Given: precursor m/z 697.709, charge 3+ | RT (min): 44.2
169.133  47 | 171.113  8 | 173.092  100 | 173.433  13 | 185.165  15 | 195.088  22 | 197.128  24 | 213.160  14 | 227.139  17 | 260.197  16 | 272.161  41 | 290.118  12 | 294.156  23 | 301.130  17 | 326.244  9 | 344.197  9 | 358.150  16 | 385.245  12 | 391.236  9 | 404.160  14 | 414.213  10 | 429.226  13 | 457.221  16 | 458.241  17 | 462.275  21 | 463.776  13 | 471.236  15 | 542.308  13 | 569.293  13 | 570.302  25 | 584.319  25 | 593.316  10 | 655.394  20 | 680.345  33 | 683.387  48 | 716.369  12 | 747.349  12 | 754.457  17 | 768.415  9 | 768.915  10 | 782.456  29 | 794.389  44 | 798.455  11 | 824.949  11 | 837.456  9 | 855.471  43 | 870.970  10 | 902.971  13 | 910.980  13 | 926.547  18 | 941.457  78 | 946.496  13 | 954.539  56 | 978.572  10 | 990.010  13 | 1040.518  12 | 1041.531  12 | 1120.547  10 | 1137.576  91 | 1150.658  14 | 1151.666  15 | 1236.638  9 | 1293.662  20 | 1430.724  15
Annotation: y2 = 260.197, y3 = 391.236, y4 = 462.275, y5 = 593.316, y6 = 680.345, y7 = 794.389, y8 = 941.457, y8^2 = 471.236, y9 = 1040.518, y10 = 1137.576, y10^2 = 569.293, y11 = 1236.638, y12 = 1293.662, y13 = 1430.724, b2 = 173.092, b3 = 272.161, b4 = 385.245, b7 = 798.455, b8 = 855.471, b9 = 954.539, b11 = 1150.658, y10-NH3 = 1120.547, b8-H2O = 837.456, a9 = 926.547, int. VP-CO = 169.133, int. AV = 171.113, int. VL-CO = 185.165, int. HG = 195.088, int. VP = 197.128, int. VL = 213.160, int. SMA = 290.118, int. HGV = 294.156, int. YH = 301.130, int. VLL = 326.244, int. PVF = 344.197, int. YHG = 358.150, int. NSMA = 404.160, int. LYH = 414.213, int. YHGV = 457.221, int. PVFN = 458.241, b11 13C = 1151.666
Best match: TAVLLYHGVPVFNSMAMLK
P(correct): 99%
Chemical formula: C97H155N23O24S2
Matched intensity: 73%
Cleavages seen: 15 of 18
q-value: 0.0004
From protein: FAS1 domain-containing protein (BVRB_9g206520, A0A0J8BLI2)
Species: Beta vulgaris
Neutral mass: 2090.105 Da
Order taken from the database: T1-A2, L5-Y6, L18-K19

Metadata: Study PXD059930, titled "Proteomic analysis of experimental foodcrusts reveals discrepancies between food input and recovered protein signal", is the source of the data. Salmon, beef fat and beetroot were mixed in 20% steps (21 mixtures), cooked repeatedly in ceramic vessels and the charred foodcrust was sampled after the 1st, 5th and 9th cooking and after 52 days of burial. Proteomics tested how well the recovered proteins reflect the food input. This deposit holds a few food reference runs and a foodcrust run. Digestion protease: trypsin. How were the spectra acquired? On Orbitrap Fusion, using HCD.